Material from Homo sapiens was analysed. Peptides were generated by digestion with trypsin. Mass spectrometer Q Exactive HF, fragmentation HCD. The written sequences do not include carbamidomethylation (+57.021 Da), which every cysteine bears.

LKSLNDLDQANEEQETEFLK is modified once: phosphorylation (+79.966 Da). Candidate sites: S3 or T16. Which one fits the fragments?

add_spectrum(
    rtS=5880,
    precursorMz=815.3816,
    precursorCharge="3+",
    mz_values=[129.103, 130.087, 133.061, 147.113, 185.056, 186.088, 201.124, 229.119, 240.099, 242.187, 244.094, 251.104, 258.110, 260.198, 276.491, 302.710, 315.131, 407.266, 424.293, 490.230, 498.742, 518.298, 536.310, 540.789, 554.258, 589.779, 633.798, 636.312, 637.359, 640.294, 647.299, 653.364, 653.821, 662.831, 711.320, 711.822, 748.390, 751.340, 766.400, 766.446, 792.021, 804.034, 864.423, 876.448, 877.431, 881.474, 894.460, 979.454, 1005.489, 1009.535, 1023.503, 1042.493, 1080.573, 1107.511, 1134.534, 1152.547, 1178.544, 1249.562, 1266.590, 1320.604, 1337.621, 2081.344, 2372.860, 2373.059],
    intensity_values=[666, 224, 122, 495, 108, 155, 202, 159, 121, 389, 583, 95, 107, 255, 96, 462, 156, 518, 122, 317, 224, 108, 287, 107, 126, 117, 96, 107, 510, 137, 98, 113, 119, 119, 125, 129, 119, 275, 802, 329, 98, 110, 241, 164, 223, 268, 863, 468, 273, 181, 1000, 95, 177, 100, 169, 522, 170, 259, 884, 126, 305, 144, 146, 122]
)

Ion evidence (y7 at 894.460, y8 at 1023.503 and y10 at 1266.590) fits S3, not T16. The site is S3, and the peptide is written LKS[+79.9663]LNDLDQANEEQETEFLK.

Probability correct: 0.99
Ion assignments: 129.103 y1-H2O, 130.087 y1-NH3, 147.113 y1, 186.088 internal AN, 201.124 internal DL-CO, 229.119 internal DL, 240.099 internal EQ-H2O, 242.187 b2, 244.094 internal DQ, 258.110 internal EQ, 260.198 y2, 315.131 internal DQA, 407.266 y3, 424.293 b4-H3PO4, 490.230 b8++, 518.298 y4-H2O, 536.310 y4, 540.789 b10-H3PO4++, 554.258 b9++, 589.779 b10++, 633.798 y10++, 636.312 b5, 637.359 y5, 653.364 b6-H3PO4, 711.320 b12++, 711.822 b12++ iso1, 748.390 y6-H2O, 751.340 b6, 766.400 y6, 766.446 b7-H3PO4, 864.423 b7, 876.448 y7-H2O, 877.431 y7-NH3, 881.474 b8-H3PO4, 894.460 y7, 979.454 b8, 1005.489 y8-H2O, 1009.535 b9-H3PO4, 1023.503 y8, 1080.573 b10-H3PO4, 1107.511 b9, 1134.534 y9-H2O, 1152.547 y9, 1178.544 b10, 1249.562 y10-NH3, 1266.590 y10, 1320.604 y11-NH3, 1337.621 y11